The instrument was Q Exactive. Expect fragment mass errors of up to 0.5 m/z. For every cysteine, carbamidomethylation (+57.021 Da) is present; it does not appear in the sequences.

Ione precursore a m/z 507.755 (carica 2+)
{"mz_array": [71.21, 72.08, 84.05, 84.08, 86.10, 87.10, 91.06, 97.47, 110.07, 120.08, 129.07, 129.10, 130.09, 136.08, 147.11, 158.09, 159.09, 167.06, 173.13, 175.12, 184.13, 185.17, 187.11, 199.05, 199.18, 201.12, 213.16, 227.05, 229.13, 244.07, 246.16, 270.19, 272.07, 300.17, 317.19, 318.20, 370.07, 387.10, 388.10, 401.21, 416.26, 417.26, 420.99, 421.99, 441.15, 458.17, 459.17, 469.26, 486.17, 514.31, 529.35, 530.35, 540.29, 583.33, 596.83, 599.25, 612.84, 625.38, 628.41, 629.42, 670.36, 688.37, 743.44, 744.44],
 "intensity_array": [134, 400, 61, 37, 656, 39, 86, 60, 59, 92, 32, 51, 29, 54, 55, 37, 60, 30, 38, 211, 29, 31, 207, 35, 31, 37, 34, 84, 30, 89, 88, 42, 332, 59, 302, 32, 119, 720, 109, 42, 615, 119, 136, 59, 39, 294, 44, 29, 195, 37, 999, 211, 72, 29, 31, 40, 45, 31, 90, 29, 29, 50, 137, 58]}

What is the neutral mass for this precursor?
Computed: 1013.495 Da. Method: (m/z − 1.00728) × 2.

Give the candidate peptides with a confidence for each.
#1 (+42.01)-EKSVPCPR (0.95)

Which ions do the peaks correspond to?
529.35 (y4), 387.10 (b3), 72.08 (imm. V), 272.07 (y2 or a2), 458.17 (a4), 175.12 (y1), 530.35 (y4 13C), 486.17 (b4), 743.44 (b6), 420.99 (b7^2), 370.07 (b3-NH3), 388.10 (b3 13C), 628.41 (y5), 300.17 (b2), 744.44 (b6 13C), 158.09 (y1-NH3), 469.26 (b4-NH3), 629.42 (y5 13C), 583.33 (b5)

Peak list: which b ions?
b2, b3, b4, b5, b6 and b7.